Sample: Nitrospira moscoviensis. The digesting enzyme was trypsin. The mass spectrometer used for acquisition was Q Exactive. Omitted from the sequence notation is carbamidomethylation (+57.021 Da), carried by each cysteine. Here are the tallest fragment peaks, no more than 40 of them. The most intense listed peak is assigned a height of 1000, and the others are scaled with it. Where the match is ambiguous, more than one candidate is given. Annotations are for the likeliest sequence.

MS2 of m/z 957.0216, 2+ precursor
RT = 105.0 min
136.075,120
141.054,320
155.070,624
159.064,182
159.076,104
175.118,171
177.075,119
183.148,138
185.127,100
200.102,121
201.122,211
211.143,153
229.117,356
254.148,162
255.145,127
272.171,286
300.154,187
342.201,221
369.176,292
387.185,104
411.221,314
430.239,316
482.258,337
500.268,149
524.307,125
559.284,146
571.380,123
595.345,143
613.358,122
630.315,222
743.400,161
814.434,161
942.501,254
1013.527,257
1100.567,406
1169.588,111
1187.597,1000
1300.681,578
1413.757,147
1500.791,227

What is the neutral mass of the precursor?
With 1.00728 as the proton mass, (m/z − 1.00728) × 2 = 1912.029 Da.

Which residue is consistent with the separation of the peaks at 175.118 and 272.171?
Gap of 97.053 observed, consistent with residue mass 97.053 for proline (P).

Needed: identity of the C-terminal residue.
R, that is, arginine.

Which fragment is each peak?
y12 at 1187.597, y13 at 1300.681, y11 at 1100.567, b2 at 229.117, b5-H2O at 482.258, y4 at 430.239, y2 at 272.171, y10 at 1013.527, y9 at 942.501, y15 at 1500.791, y6 at 630.315, b3 at 342.201, a2 at 201.122, int. DLA at 300.154, y1 at 175.118, y7 at 743.400, y8 at 814.434, b5 at 500.268, y14 at 1413.757, y5 at 559.284, b6-H2O at 595.345, y2-NH3 at 255.145, b6 at 613.358, int. AQ at 200.102, y12-H2O at 1169.588, int. AS at 159.076, int. DLAS at 387.185, int. LA at 185.127

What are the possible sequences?
IDLASLLSSAQALAESAPR - 0.90

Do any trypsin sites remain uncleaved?
Missed sites: 0.